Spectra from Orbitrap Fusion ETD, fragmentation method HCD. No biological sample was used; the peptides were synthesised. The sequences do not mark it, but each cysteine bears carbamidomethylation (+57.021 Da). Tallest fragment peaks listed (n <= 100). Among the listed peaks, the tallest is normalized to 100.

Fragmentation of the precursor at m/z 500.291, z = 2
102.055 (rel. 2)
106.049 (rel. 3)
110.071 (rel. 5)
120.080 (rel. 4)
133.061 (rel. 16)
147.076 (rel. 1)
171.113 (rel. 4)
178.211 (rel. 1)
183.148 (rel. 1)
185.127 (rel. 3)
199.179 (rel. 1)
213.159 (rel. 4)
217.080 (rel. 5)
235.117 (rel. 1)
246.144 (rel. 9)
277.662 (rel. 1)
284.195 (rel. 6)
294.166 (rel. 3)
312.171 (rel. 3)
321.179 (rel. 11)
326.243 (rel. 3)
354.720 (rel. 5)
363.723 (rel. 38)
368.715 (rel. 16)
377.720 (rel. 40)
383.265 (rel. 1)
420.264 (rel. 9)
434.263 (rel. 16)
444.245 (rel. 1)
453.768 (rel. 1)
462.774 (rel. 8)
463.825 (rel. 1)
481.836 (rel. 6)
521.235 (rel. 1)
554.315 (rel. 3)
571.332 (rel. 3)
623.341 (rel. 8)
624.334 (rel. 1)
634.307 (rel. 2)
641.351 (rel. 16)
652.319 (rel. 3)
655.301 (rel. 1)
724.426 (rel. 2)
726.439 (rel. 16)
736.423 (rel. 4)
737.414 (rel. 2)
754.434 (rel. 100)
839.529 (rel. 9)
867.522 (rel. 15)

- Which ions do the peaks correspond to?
  y2 +GG (133.061), y3 +I (246.144), b2 +HR (294.166), b4 +IF (554.315), b4(2+) (277.662), b5 +S (641.351), b5(2+) (321.179), b6 +L (754.434), b6(2+) (377.720), b7 +I (867.522), b7(2+) (434.263), b8(2+) +G (462.774), b5-H2O (623.341), b5-H2O(2+) (312.171), b6-H2O (736.423), b6-NH3 (737.414), b6-H2O(2+) (368.715), b8-H2O(2+) (453.768), a6 (726.439), a7 (839.529), internal IG (171.113), internal LIG (284.195), imm H (110.071), imm F (120.080)

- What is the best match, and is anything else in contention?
  HRIFSLIGG, 99%

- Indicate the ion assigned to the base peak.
  The annotation at m/z 754.434 is b6, which stands for the first 6 residues (HRIFSL), charge 1+.

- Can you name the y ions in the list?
  y2 and y3.